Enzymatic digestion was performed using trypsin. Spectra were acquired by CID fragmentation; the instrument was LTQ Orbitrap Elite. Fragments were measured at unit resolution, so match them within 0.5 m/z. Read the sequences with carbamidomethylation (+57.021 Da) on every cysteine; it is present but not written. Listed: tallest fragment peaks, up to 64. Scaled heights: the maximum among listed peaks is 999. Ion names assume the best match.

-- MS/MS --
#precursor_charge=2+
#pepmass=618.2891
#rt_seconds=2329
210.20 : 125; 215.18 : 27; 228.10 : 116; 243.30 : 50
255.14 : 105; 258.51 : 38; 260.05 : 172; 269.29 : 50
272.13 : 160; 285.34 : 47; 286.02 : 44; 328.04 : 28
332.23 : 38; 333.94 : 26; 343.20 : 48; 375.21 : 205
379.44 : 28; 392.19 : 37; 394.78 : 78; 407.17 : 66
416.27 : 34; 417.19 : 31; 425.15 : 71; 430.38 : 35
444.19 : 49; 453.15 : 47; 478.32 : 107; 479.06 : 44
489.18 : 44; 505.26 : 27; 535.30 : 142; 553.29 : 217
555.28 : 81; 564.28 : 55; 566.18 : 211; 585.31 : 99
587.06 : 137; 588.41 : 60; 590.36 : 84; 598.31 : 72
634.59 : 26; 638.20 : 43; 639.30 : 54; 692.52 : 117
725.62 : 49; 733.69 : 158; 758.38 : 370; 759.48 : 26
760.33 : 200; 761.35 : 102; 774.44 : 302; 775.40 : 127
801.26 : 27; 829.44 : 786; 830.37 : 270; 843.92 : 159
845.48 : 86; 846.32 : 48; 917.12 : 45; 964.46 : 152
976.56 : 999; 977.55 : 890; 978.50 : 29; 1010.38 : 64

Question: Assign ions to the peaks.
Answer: 272.13: y2, 598.31: y4, 758.38: y5, 829.44: y6, 976.56: y7, 260.05: b2, 407.17: b3, 478.32: b4, 638.20: b5, 801.26: b6, 964.46: b7, 255.14: y2-NH3, 243.30: b2-NH3, 759.48: y5 isotope, 830.37: y6 isotope

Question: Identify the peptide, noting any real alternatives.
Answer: MKFACYYPR
How sure: 0.99

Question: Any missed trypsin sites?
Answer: Cleavage did not occur after K2; the total is 1.

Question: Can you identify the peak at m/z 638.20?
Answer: m/z 638.20 represents b5, namely the first 5 residues (MKFAC), charge 1+.

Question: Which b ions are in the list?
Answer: b2, b3, b4, b5, b6 and b7.

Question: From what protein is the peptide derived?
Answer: Complement C4-A (C4A, P0C0L4), residues 1614 to 1622; the same sequence is also encoded elsewhere (other genes: 1).